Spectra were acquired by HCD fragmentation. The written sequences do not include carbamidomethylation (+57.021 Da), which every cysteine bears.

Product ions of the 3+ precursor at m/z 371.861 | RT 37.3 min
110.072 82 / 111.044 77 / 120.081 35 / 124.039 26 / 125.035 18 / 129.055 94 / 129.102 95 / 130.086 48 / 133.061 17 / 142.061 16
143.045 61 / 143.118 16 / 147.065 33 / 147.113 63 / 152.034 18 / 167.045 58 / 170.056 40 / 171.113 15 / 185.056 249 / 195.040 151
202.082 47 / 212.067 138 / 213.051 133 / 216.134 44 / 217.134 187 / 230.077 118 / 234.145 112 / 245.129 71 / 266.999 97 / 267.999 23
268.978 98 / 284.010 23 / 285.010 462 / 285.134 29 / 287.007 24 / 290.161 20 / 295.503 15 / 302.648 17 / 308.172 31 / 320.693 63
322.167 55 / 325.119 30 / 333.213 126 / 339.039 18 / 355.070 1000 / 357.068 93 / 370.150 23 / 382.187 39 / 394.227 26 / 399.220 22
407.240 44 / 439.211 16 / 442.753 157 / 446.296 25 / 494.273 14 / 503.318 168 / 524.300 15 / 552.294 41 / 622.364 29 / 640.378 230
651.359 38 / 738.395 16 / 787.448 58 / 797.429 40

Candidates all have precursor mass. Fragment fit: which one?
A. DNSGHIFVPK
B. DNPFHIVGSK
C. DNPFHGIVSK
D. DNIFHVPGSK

Candidate C.

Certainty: 0.99
Marked peaks: 110.072 is H immonium; 120.081 is F immonium; 129.102 is y1-H2O; 130.086 is y1-NH3; 147.113 is y1; 202.082 is a2; 212.067 is b2-H2O; 213.051 is b2-NH3; 216.134 is y2-H2O; 230.077 is b2; 234.145 is y2; 295.503 is y8^3; 308.172 is internal-HGI; 320.693 is y6^2; 333.213 is y3; 382.187 is internal-PFH; 394.227 is y7^2; 407.240 is internal-HGIV; 439.211 is internal-PFHG; 442.753 is y8^2; 446.296 is y4; 503.318 is y5; 552.294 is internal-PFHGI; 622.364 is y6-H2O; 640.378 is y6; 651.359 is internal-PFHGIV; 787.448 is y7